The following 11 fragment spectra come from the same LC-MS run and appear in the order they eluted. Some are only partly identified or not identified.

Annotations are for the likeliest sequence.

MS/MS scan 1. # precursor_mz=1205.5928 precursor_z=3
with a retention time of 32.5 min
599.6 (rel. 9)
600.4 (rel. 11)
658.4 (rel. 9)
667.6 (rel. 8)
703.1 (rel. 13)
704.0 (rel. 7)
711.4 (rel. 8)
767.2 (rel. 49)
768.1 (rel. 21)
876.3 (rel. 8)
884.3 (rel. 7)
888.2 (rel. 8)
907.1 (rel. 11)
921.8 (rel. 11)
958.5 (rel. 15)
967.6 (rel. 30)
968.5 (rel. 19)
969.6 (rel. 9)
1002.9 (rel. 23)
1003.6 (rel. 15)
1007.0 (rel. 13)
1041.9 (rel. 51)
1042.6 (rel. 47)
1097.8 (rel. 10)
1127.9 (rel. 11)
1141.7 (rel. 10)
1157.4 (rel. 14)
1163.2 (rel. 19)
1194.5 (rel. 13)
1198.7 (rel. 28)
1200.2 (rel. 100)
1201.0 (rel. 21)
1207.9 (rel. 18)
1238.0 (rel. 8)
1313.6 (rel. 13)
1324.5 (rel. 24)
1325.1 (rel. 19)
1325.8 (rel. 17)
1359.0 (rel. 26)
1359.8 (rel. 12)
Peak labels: y6 at 658.4, y8 +PE at 884.3, y19^2 at 1041.9, y25^2 at 1324.5, b9 at 967.6, b13^2 at 667.6, b14^2 +A at 703.1, b15^2 +Q at 767.2, b24^2 at 1238.0, y10 or y21^2 at 1141.7, b9 iso1 at 968.5
Match: ALREKGPSQPPTAAQPSGPVN[Deamidated]MEETRPEGGYFSK (0.45); alternatively ALREKGPSQPPTAAQ[Deamidated]PSGPVNMEETRPEGGYFSK (0.15); alternatively ALREKGPSQPPTAAQPSGPVNMEETRPEGGYFSK via the M+1 peak (0.10); alternatively ALREKGPSQ[Deamidated]PPTAAQPSGPVNMEETRPEGGYFSK (0.05); alternatively something else (0.25)
Measured neutral mass: 3613.757 Da

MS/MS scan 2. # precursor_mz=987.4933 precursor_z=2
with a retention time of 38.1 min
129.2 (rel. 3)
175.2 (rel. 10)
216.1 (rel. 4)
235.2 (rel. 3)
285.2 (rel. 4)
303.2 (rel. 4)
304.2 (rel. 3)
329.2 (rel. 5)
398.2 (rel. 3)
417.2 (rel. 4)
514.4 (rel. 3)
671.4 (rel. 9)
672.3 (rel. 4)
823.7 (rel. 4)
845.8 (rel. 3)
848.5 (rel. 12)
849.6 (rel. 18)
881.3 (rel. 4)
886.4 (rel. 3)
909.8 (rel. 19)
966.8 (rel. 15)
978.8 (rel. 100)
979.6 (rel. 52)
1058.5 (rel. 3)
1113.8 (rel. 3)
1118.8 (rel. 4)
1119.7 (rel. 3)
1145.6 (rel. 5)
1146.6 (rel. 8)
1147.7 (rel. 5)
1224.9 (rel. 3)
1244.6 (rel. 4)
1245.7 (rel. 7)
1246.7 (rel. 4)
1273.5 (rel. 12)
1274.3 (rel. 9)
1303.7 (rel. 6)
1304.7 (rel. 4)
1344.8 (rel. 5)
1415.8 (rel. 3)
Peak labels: y1 +R at 175.2, y3 +GA at 303.2, y11 at 1146.6, y13 +VV at 1344.8, y14 +A at 1415.8, b3 +GSA at 216.1, y3-H2O at 285.2, y4-H2O at 398.2, precursor-H2O^2 at 978.8, y11 iso1 at 1147.7
Match: GSAQSQAVVSSQ[Deamidated]NEALLGAR (0.20); alternatively GSAQSQAVVSSQN[Deamidated]EALLGAR (0.20); alternatively something else (0.60)
Localization is not certain.
Measured neutral mass: 1972.972 Da

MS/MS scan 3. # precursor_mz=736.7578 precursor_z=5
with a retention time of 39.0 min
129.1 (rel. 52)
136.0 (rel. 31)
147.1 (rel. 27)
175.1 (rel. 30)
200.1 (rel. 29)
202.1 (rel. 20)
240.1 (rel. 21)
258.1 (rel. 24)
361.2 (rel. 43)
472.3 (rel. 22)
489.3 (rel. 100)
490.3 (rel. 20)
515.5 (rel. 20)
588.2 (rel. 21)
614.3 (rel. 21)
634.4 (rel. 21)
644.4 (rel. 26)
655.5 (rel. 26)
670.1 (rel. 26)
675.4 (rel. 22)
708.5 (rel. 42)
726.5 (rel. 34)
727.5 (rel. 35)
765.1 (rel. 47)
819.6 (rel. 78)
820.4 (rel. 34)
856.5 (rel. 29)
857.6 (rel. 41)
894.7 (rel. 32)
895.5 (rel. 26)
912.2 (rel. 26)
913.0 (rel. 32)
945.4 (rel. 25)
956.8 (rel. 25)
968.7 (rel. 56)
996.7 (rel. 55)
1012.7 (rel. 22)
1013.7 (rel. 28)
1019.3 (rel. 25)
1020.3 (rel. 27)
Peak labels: y1 +R at 175.1, y3 +SV at 361.2, y4 +Q at 489.3, y5 +V at 588.2, y6 +S at 675.4, y9 +YGT at 996.7, y14^2 at 819.6, y16^2 +GQ at 912.2, b2 +EQ at 258.1, b21^3 at 857.6, b24^3 +LYG at 968.7, y4-NH3 at 472.3, b2-H2O at 240.1, b7-H2O at 856.5, immonium Y at 136.0, y4 iso1 at 490.3
Match: EQMEKDIQEHKFIEAGQYNNHLYGTSVQSVR via the M+1 peak (0.75); alternatively something else (0.25)
Measured neutral mass: 3678.753 Da (M+1 peak)

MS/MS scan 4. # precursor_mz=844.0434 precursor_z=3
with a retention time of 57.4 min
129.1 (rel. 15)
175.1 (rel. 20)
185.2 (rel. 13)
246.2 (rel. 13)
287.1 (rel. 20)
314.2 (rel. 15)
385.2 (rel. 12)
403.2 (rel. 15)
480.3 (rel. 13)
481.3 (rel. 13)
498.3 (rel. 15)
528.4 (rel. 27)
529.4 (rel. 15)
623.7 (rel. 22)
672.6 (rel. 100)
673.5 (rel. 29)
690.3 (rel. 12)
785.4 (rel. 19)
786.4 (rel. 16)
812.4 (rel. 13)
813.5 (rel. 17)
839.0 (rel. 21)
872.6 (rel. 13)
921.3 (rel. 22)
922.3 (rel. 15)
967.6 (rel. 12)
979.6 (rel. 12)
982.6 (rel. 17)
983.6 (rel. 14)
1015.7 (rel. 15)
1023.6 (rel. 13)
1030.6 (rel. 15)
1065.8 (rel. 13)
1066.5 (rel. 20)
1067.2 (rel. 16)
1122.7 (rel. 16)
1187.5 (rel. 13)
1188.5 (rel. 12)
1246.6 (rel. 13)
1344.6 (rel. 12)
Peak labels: y2 +VK at 246.2, y5 +PAN at 528.4, y9 at 982.6, y11 +PS[Phospho] at 1246.6, y12^2 +P at 672.6, y17^2 at 921.3, b4 at 403.2, b7 +PCS at 690.3, b12 at 1187.5, y1-H2O at 129.1, b2-H2O at 185.2, b3-H2O at 314.2, b4-H2O at 385.2, a2 at 175.1, b12 iso1 at 1188.5
Match: TTEAPCSPGSQQPPS[Phospho]PDELPANVK (0.85); alternatively something else (0.15)
Mass error: -0.4 ppm
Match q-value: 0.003
Measured neutral mass: 2529.108 Da
Residues whose order the peaks leave open: T1-A4, P5-S7, P8-Q12, P14-S15, P16-L19, P20-N22, V23-K24

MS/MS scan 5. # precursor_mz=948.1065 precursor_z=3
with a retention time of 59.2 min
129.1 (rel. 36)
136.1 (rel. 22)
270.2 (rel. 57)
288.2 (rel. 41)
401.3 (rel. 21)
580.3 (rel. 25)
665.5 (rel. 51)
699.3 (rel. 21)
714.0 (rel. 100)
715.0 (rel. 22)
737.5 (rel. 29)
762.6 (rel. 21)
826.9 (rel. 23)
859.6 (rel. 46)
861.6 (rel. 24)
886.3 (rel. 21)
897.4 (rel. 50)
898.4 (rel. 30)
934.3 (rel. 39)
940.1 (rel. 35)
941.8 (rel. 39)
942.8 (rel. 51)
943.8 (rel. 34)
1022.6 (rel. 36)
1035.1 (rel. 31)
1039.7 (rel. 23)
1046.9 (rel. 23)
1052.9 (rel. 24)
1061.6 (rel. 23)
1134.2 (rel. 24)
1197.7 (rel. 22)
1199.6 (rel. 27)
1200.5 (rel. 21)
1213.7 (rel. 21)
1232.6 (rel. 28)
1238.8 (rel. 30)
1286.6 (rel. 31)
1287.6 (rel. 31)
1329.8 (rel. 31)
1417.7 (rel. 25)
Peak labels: y6 at 580.3, y9 +STE at 897.4, y12 +SNT at 1199.6, y13 +S at 1286.6, y23^2 at 1134.2, b3 +SSL at 288.2, b4 +I at 401.3, y1-H2O at 129.1, b3-H2O at 270.2, precursor-H2O^3 at 941.8, y9 iso1 at 898.4, y12 iso1 at 1200.5, y13 iso1 at 1287.6
Match: SSLISSMSISSSSTSLSSNTSTEGSGTMK via the M+1 peak (0.90)
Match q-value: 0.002
Measured neutral mass: 2841.298 Da (M+1 peak)
Residues whose order the peaks leave open: S1-L3, M7-L16, S18-T20, S21-E23, G24-K29

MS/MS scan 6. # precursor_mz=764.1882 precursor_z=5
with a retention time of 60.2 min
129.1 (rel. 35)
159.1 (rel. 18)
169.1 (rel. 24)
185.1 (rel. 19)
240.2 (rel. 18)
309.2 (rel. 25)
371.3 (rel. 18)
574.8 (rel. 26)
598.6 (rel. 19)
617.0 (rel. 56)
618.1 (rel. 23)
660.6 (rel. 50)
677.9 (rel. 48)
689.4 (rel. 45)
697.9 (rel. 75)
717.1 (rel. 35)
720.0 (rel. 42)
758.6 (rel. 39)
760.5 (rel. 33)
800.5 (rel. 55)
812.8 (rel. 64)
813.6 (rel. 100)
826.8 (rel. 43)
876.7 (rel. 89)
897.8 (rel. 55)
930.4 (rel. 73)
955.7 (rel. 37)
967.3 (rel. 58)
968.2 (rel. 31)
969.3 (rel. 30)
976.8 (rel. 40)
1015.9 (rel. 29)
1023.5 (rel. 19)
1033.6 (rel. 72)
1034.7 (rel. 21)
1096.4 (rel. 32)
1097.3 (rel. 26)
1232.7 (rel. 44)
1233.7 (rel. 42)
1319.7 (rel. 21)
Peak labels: y7 at 800.5, y11 at 1232.7, y11^2 at 617.0, y12 +S at 1319.7, y12^2 at 660.6, y13^2 +L at 717.1, y16^2 +TSM at 876.7, y18^2 +SI at 976.8, y21^2 +PAA at 1096.4, b17^2 at 812.8, y1-H2O at 129.1, b22-H2O^2 at 1023.5, b12^2 or b19^3 at 598.6, b9 or b21-H2O^2 at 967.3, precursor-H2O^5 at 760.5, y11 iso1 at 1233.7
Match: MSKSPAPMHGGNSSSPAPAASITSMLSPSFTPTSVIRK via the M+2 peak (0.85); alternatively something else (0.15)
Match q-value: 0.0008
Measured neutral mass: 3815.905 Da (M+2 peak)
Residues whose order the peaks leave open: M1-A17, P18-A20, S21-I22, T23-M25, P28-T31, P32-K38

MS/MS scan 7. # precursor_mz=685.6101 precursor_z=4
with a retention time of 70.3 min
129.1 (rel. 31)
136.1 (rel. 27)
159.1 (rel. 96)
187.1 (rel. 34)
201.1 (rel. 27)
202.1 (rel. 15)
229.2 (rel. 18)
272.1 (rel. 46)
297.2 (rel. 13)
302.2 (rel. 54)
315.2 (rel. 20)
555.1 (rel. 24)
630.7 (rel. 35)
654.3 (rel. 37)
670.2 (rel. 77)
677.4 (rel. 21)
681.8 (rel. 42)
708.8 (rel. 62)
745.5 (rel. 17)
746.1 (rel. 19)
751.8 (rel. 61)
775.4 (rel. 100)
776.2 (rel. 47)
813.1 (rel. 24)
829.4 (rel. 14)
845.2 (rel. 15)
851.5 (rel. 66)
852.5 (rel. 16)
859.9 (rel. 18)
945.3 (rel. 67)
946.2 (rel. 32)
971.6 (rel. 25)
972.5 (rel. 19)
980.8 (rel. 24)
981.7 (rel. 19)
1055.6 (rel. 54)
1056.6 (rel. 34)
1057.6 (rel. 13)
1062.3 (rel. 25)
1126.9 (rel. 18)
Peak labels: y2 +PR at 272.1, y3^2 +E at 201.1, y9 at 971.6, y10^2 +H at 555.1, y18^2 at 945.3, y18^3 at 630.7, y19^2 +A at 980.8, y19^3 at 654.3, y20^2 +Y at 1062.3, y21^2 +E at 1126.9, y21^3 at 751.8, y22^3 +A at 775.4, y23^3 +L at 813.1, y24^3 +D at 851.5, b2 +SV at 187.1, b3 +D at 302.2, a2 at 159.1, immonium Y at 136.1, y9 iso1 at 972.5
Match: SVDLAEYAPNLRGSGVHGGLMVLEPR via the M+2 peak (0.98)
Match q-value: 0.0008
Measured neutral mass: 2738.411 Da (M+2 peak)
Residues whose order the peaks leave open: S1-V2, P9-V16, G18-L23, P25-R26

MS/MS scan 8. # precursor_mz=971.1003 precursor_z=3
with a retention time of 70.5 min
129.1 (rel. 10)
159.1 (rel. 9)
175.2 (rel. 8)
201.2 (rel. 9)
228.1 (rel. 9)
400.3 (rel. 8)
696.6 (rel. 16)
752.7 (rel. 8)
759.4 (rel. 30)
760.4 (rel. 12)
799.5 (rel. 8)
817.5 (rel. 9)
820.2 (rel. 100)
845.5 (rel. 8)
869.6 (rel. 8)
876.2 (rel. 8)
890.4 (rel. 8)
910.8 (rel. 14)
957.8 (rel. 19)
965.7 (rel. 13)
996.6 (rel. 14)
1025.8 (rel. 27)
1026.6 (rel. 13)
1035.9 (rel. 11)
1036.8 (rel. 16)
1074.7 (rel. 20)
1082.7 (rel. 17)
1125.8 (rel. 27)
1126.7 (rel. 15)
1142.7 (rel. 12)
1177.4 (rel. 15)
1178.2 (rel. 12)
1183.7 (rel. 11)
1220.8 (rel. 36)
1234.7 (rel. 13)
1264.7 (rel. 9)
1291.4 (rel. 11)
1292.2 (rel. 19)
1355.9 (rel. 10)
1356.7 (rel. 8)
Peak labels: y8 at 869.6, y14^2 at 696.6, y15^2 +I at 752.7, y16^2 +E at 817.5, y17^2 +W at 910.8, y19^2 +DD at 1025.8, y21^2 +SL at 1125.8, y22^2 +C at 1177.4, y24^2 +NN at 1291.4, y25^2 +E at 1355.9, b2 +LS at 201.2, y1-H2O at 129.1, immonium W at 159.1
Match: LSENNCSLDDWEIGAGHLSSSAFNSEK via the M+1 peak (0.40); alternatively LSENNCSLDDWEIGAGHLSSSAFN[Deamidated]SEK (0.25); alternatively something else (0.35)
A deamidated peptide is hard to tell from a heavier isotope of the unmodified one.
Measured neutral mass: 2910.279 Da (M+1 peak)

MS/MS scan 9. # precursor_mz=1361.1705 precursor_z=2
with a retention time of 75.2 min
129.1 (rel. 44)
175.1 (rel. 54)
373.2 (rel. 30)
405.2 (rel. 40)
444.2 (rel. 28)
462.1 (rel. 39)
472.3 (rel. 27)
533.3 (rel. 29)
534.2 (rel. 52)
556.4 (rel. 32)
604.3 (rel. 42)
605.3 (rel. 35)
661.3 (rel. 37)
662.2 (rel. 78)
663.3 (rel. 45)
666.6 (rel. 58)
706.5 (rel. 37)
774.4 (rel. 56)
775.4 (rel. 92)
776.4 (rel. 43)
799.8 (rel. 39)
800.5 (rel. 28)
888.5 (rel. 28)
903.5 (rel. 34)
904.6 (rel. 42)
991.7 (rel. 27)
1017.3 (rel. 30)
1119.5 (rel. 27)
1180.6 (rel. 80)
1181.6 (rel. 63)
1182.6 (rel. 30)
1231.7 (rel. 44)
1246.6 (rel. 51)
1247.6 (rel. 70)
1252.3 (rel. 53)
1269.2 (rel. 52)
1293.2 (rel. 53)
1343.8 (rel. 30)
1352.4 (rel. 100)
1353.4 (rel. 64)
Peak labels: y1 +R at 175.1, y3 +ET at 405.2, y4 +E at 534.2, y5 +Q at 662.2, y6 +L at 775.4, y7 +L at 888.5, y8 +E at 1017.3, y10 +TQ at 1246.6, b4 at 462.1, b5 +A at 533.3, b6 +A at 604.3, b7 +G at 661.3, b8 +L at 774.4, b9 +E at 903.5, b12 +SQL at 1231.7, b4-H2O at 444.2, y6 iso1 at 776.4
Match: FAKDAAGLESQLQDTQELLQEETR via the M+1 peak (0.65); alternatively FAKDAAGLESQ[Deamidated]LQDTQELLQEETR (0.15); alternatively something else (0.20)
Measured neutral mass: 2720.326 Da (M+1 peak)

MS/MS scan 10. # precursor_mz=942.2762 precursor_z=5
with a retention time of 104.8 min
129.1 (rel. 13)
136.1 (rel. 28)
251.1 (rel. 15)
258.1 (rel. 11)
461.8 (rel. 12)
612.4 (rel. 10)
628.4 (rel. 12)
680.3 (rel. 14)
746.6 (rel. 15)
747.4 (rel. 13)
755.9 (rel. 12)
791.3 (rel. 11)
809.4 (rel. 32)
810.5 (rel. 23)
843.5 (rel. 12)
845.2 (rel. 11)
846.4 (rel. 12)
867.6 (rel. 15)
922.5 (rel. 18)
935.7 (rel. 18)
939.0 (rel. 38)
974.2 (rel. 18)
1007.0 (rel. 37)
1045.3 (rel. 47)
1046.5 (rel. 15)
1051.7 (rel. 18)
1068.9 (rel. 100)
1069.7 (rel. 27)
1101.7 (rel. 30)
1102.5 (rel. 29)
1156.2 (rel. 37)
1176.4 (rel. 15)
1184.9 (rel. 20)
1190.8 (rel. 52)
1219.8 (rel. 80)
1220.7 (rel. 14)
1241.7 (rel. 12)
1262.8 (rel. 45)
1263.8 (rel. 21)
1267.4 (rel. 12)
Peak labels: y25^3 at 1007.0, y26^3 +D at 1045.3, y27^3 +A at 1068.9, y28^3 +V at 1101.7, y29^3 +Y at 1156.2, y32^3 +ESC at 1262.8, b2 +HL at 251.1, b6 at 680.3, b7 +E at 809.4, b8 +L at 922.5, b8^2 at 461.8, b9 +E at 1051.7, b11 +SC at 1241.7, y1-H2O at 129.1, y2-NH3 at 258.1, y5-NH3 at 628.4, y9-H2O at 1069.7, b7-H2O at 791.3, immonium Y at 136.1
Match: HLSNLDELESCYVADVQTIRDEHQQALELLRAELEEQLQK via the M+1 peak (0.85); alternatively something else (0.15)
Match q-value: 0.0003
Measured neutral mass: 4706.345 Da (M+1 peak)
Residues whose order the peaks leave open: H1-L2, S3-D6, S10-C11, V16-K40

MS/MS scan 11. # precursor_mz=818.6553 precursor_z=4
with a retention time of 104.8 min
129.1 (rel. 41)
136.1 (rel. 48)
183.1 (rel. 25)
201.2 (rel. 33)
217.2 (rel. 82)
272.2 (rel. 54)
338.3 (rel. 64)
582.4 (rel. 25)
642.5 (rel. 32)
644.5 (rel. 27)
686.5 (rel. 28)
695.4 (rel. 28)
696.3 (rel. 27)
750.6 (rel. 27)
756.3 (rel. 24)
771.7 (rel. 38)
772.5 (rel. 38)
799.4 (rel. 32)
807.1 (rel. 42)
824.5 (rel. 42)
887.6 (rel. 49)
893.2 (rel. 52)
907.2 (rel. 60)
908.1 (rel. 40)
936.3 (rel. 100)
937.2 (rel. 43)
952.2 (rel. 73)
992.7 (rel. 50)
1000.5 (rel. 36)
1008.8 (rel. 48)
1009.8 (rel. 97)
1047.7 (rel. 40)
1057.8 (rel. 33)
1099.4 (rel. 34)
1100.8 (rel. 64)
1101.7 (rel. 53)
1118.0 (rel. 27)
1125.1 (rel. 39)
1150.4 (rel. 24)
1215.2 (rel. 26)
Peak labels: y2 +YR at 338.3, y4 +ED at 582.4, y5 +L at 695.4, y6 +E at 824.5, y14^2 at 893.2, y15^2 +S at 936.3, y17^2 +EL at 1057.8, y18^2 +S at 1100.8, y19^2 +V at 1150.4, y26^3 at 1047.7, b11^2 at 644.5, b19^2 at 1125.1, b19^3 at 750.6, a2 at 217.2, immonium Y at 136.1
Match: MIDELNKQVSELSQ[Deamidated]LYREAQAELEDYR (0.40); alternatively MIDELNKQVSELSQLYREAQAELEDYR via the M+1 peak (0.40); alternatively MIDELNKQVSELSQLYREAQ[Deamidated]AELEDYR (0.05); alternatively something else (0.15)
A deamidated peptide is hard to tell from a heavier isotope of the unmodified one.
Measured neutral mass: 3270.592 Da

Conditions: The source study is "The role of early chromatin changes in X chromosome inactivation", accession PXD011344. Sample species: Mus musculus. The study examines the order of chromatin and transcription changes during X chromosome loss of activity, induced by doxycycline-driven Xist expression in female mouse embryonic stem cells. To find HDAC3 interaction partners, anti-FLAG immunoprecipitations from endogenously 3xFLAG-tagged HDAC3 cells were compared with untagged parental cells by label-free mass spectrometry, in five replicates each. The sample: strain: TX1072 female embryonic stem cell line or derived clone; material: embryonic stem cell nuclear extract; extract: anti-FLAG immunoprecipitation, on-bead digest. Peptides were generated by digestion with trypsin. Instrument = Orbitrap Fusion; fragmentation = HCD. Fragment tolerance: 0.5 m/z.